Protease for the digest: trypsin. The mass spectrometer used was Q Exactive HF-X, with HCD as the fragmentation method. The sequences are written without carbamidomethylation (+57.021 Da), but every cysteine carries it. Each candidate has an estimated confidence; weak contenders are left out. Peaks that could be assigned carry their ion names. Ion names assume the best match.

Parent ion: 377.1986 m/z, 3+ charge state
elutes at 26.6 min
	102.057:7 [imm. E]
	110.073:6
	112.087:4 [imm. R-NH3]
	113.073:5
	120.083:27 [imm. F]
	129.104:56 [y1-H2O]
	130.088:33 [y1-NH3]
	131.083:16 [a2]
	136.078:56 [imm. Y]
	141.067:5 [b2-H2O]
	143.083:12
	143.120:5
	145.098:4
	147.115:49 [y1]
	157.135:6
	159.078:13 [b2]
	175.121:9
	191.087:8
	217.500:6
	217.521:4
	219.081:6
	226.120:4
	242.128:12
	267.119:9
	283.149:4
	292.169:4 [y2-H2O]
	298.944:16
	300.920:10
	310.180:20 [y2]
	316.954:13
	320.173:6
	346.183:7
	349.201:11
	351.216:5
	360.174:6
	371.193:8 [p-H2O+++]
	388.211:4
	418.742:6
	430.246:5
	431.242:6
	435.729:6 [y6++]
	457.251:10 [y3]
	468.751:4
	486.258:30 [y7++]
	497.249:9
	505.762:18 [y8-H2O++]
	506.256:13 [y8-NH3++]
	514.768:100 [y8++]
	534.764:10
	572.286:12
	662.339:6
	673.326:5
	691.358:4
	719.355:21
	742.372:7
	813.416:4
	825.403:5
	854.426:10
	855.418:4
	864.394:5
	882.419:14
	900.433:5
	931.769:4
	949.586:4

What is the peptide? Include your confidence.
{"TGTRQEFYK": "near certain, 99%"}

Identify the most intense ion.
The peak at m/z 514.768 is assigned to y8++, which represents the last 8 residues (GTRQEFYK), charge 2+.

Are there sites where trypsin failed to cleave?
1 altogether: after R4.